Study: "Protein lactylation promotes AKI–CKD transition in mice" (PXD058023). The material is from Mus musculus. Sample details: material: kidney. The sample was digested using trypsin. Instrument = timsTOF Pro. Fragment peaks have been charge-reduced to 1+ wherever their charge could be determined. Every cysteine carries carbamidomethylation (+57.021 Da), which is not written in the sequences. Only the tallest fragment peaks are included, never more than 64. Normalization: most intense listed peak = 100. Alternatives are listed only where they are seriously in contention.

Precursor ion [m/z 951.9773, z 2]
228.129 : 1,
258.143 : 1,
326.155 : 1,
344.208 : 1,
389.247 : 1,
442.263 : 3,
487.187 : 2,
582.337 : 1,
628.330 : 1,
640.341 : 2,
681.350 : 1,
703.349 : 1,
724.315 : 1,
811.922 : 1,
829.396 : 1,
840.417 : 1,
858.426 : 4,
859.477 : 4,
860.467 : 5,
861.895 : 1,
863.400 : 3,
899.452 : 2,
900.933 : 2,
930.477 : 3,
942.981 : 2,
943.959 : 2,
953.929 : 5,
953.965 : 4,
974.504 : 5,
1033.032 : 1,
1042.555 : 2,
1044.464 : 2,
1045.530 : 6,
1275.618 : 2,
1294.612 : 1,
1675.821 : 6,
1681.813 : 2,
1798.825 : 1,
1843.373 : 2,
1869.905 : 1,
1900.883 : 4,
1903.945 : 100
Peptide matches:
1. NLLTGETEADPEMIK[hydroxyisobutyryl]R | 0.40
Marked peaks:
389.25	y2
442.26	b4
628.33	b6
829.40	y14-H2O++
840.42	b8-H2O
858.43	b8
859.48	y6
942.98	prec-H2O++
974.50	y7
1044.46	b10
1045.53	y8
1275.62	y10
1675.82	y14